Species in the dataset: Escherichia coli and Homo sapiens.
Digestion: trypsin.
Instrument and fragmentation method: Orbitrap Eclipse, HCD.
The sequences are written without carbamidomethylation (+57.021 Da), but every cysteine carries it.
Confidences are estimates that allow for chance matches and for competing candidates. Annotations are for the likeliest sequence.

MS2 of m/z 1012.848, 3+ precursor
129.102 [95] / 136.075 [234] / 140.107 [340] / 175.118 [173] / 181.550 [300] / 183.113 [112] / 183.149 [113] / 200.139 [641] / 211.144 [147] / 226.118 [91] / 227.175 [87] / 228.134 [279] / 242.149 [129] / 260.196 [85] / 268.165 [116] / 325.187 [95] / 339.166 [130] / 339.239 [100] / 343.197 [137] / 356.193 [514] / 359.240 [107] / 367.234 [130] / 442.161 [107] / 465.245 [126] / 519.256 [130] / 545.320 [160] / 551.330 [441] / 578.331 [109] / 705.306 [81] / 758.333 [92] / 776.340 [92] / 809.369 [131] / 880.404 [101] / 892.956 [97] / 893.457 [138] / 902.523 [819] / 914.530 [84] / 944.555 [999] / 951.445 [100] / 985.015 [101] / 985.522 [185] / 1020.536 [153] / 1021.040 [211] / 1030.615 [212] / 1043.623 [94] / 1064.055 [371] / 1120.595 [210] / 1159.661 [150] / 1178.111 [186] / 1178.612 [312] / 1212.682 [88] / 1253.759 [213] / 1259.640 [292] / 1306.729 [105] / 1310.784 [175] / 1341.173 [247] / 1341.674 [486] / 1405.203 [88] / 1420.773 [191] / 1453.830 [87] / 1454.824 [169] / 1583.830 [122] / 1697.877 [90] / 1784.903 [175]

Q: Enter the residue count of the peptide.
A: 24 residues in total.

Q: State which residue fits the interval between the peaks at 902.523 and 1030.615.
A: Peak-to-peak difference 128.092; matches lysine (K), residue mass 128.095.

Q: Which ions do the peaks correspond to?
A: y1 +R at 175.12; y3 +LA at 359.24; y4 +W at 545.32; y7 +PFL at 902.52; y8 +K at 1030.62; y9 +E at 1159.66; y10 +F at 1306.73; y11 +N at 1420.77; y12 +Y at 1583.83; y13 +N at 1697.88; y14 +S at 1784.90; y14 2+ at 892.96; y15 2+ +K(+56.03) at 985.02; y16 2+ +A at 1020.54; y17 2+ +S at 1064.06; y18 2+ +I at 1120.60; y19 2+ +D at 1178.11; y20 2+ +Y at 1259.64; y21 2+ +Y at 1341.17; y22 2+ +Q at 1405.20; b2 +NL at 228.13; b3 +Q at 356.19; b4 +Y at 519.26; b3-NH3 at 339.17; a2 at 200.14; int LQ at 242.15; int SAK(+56.03)-H2O at 325.19; int SAK(+56.03) at 343.20; int YYD at 442.16; immonium Y at 136.08; y14 2+ isotope at 893.46; y15 2+ isotope at 985.52; y16 2+ isotope at 1021.04; y19 2+ isotope at 1178.61; y21 2+ isotope at 1341.67

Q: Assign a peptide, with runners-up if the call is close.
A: NLQYYDISAK(+56.03)SNYNFEKPFLWLAR, fairly confident, 90%

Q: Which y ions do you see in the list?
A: y1, y3, y4, y7, y8, y9, y10, y11, y12, y13, y14, y15, y16, y17, y18, y19, y20, y21 and y22.

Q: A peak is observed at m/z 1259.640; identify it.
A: The identity of the m/z 1259.640 peak is y20 2+: the last 20 residues (YDISAKSNYNFEKPFLWLAR), charge 2+.

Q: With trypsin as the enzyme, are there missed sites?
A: Zero.